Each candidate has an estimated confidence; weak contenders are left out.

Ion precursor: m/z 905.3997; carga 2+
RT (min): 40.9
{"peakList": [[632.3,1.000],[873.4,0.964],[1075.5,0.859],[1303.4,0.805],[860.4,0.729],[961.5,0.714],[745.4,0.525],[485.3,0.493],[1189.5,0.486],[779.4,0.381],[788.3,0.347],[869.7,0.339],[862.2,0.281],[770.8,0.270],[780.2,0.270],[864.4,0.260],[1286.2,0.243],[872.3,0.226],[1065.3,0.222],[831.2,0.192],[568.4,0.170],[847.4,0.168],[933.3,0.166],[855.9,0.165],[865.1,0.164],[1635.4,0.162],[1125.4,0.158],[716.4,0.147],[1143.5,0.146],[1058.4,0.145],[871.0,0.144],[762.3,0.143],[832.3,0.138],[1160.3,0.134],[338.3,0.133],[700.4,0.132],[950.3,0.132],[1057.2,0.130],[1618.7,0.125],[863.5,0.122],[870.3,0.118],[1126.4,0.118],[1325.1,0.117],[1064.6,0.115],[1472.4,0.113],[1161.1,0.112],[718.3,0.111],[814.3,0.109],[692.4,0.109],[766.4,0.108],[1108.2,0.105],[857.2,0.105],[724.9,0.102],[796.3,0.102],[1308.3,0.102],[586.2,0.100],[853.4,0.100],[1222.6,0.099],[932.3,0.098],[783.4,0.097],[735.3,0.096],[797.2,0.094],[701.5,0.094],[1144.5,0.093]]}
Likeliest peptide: SFGSQNNNTDIM[Oxidation]FYR
Conf.: very strong, 99%
Theoretical neutral mass: 1808.7788 Da
Cleavages seen: 11 of 14
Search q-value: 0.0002
Protein's organism: Mus musculus
Identified fragments: 338.3 -> y2, 485.3 -> y3, 632.3 -> y4, 716.4 -> y11++, 718.3 -> b7-NH3, 735.3 -> b7, 745.4 -> y5, 779.4 -> y13-H2O++, 788.3 -> y13++, 860.4 -> y6, 932.3 -> b9-H2O, 933.3 -> b9-NH3, 950.3 -> b9, 961.5 -> y7, 1058.4 -> y8-NH3, 1065.3 -> b10, 1075.5 -> y8, 1189.5 -> y9, 1303.4 -> y10, 1618.7 -> b14-NH3

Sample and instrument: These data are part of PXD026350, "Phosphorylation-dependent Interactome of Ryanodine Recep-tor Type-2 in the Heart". Source organism: Mus musculus. Experimental condition: material: heart ventricle lysate. Peptides were generated by digestion with trypsin. How were the spectra acquired? On LTQ Orbitrap Discovery, using CID. MS2 resolution: low (0.5 m/z tolerance).